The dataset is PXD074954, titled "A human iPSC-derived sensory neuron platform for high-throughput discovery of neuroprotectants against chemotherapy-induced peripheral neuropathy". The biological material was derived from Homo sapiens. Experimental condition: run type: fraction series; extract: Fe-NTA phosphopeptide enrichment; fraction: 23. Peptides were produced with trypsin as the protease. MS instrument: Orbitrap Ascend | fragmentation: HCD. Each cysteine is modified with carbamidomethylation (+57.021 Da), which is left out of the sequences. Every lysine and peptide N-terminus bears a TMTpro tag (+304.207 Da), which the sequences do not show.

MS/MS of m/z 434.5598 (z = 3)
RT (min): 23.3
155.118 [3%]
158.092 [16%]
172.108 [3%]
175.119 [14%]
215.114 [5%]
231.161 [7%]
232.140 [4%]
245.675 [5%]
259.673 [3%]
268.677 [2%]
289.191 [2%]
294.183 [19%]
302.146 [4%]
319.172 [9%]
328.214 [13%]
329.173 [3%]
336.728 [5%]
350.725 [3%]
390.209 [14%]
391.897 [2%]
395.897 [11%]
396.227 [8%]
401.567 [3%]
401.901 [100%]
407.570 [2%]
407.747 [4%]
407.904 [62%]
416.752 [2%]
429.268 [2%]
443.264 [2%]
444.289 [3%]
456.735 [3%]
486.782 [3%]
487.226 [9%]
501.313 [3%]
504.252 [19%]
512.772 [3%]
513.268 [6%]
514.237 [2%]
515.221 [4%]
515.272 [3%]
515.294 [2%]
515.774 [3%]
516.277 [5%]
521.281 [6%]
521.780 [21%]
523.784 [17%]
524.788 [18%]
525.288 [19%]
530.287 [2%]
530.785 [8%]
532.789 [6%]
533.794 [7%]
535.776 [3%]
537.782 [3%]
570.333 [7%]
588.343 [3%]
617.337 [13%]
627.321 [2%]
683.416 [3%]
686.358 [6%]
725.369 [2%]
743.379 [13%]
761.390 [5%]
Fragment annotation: {"y1": 175.12, "y2": 232.14, "y3": 319.17, "y4": 390.21, "y5": 504.25, "y6": 617.34, "b1^2": 231.16, "b2^2": 259.67, "b5^2": 456.74, "y1-NH3": 158.09, "y2-NH3": 215.11, "y3-NH3": 302.15, "y5-NH3": 487.23, "y7-H3PO4": 686.36, "y8-H3PO4": 743.38, "b2-NH3": 501.31, "b3-H3PO4^2": 294.18, "b4-H3PO4^2": 350.73, "b5-H3PO4^2": 407.75, "b6-H3PO4^2": 443.26, "b7-H3PO4^2": 486.78, "b8-H3PO4^2": 515.29, "parent-H3PO4^3": 401.90}
Sequence: RGS[Phospho]LNASGR
Confidence: 0.99
Also possible: none in contention
PTMs: phosphorylation on S3
Explained intensity: 49%
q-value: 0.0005
Measured neutral mass: 1300.658 Da
Order not fixed by the main ion series: none